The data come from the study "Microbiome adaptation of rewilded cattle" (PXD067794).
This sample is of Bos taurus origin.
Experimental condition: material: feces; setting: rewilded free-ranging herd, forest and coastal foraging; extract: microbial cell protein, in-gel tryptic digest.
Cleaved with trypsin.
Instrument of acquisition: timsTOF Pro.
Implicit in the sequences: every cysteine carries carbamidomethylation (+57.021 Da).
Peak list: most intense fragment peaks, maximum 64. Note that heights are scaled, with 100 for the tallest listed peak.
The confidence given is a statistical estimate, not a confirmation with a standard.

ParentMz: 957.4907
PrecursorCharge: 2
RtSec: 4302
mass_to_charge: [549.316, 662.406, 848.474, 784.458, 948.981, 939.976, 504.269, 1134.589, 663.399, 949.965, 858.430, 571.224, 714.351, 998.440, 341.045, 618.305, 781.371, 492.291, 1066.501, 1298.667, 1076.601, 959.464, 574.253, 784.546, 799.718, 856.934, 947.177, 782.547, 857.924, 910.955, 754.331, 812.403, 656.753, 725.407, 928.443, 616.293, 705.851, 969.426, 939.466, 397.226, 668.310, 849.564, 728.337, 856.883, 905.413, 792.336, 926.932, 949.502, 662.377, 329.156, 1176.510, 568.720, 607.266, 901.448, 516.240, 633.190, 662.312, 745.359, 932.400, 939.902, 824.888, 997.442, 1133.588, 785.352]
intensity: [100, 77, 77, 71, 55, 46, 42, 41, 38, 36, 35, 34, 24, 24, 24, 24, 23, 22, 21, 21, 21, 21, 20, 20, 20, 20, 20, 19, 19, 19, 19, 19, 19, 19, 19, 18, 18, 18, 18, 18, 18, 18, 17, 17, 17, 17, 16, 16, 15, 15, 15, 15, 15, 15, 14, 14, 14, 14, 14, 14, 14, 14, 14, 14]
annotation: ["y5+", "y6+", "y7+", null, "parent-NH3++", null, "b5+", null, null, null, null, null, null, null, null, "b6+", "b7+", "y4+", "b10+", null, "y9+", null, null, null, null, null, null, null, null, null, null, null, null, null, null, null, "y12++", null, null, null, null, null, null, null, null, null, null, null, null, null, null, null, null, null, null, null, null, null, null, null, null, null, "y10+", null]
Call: LSTTTNYGQ[+0.9840]VWIGGFIR (good)
Mods: deamidation on Q9
Molecular formula: C88H132N22O26
Monoisotopic mass: 1912.9683 Da
Precursor error: -0.8 ppm
Explained intensity: 31%
From protein: PRG3 protein (PRG3, A4IFU0)
Taxon: Bos taurus
Order not shown by the fragments: L1-T5, Q9-V10, G14-R17